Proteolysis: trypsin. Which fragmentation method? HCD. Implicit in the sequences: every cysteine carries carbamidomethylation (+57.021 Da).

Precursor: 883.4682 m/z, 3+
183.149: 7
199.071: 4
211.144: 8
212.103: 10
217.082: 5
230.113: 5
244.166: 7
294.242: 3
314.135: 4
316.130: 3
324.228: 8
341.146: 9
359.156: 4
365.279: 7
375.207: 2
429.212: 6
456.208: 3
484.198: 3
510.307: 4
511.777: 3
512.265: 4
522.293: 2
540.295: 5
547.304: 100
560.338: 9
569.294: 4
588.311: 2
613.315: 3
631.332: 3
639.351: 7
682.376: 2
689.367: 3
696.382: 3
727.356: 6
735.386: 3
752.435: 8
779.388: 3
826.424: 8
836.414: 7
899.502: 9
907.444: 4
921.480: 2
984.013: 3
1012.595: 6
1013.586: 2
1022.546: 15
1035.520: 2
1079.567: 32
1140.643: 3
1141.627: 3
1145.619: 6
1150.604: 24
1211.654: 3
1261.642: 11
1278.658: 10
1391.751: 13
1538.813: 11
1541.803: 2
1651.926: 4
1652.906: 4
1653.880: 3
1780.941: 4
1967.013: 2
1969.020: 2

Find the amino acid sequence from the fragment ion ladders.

The neutral mass is 2647.383 Da for the 3+ precursor at m/z 883.4682.

y ladder, starting at 19.018 for water plus a proton, read from the C-terminus:
y2 244.166: +225.148 = possibly K + P
y3 375.207: +131.041 = M
y4 512.265: +137.058 = H
y5 613.315: +101.050 = T
y6 727.356: +114.041 = N
y7 826.424: +99.068 = V
y9 1022.546: +196.122 = possibly P + V
y10 1079.567: +57.021 = G
y11 1150.604: +71.037 = A
y12 1278.658: +128.054 = Q
y13 1391.751: +113.093 = L/I
y14 1538.813: +147.062 = F
y16 1780.941: +242.128 = possibly E + L/I, or K + N
y17 1967.013: +186.072 = W
From the final y ion to the whole peptide (MH+): 681.38 = a stretch that the mass alone does not identify

b fragments, read from the N-terminus, starting with one proton (1.007):
b2 230.113: +229.106 = possibly Q + T
b3 359.156: +129.043 = E
b4 456.208: +97.052 = P
b5 569.294: +113.086 = L/I
b6 682.376: +113.082 = L/I

That gives <gap 229.106>EPLLW<gap 242.128>FLQAG<gap 196.122>VNTHM<gap 225.148>; these steps do not settle the rest. Any L could be I.

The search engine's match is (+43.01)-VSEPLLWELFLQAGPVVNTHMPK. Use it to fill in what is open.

Gap 229.106 -> (+43.01)-VS (229.106)
Gap 242.128 -> EL (242.127)
Gap 196.122 -> PV (196.121)
Gap 225.148 -> PK (225.148)
Whole peptide: calculated 2647.383 Da, measured 2647.383.

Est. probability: 0.99
Annotation:
int PL-28 183.149
int SE-18 199.071
int PL 211.144
b2-18 212.103
int SE 217.082
b2 230.113
y2 244.166
int SEP 314.135
int WE 316.130
int PLL 324.228
b3-18 341.146
b3 359.156
y3 375.207
int LWE 429.212
b4 456.208
int NTHM 484.198
int PLLW 510.307
y9^2 511.777
y4 512.265
b5 569.294
y5 613.315
int PLLWE 639.351
b6 682.376
y13^2 696.382
y6 727.356
int PLLWEL 752.435
y7 826.424
y17^2 984.013
y9 1022.546
y10 1079.567
y20^2 1145.619
y11 1150.604
y12-17 1261.642
y12 1278.658
y13 1391.751
y14 1538.813
y16 1780.941
y17 1967.013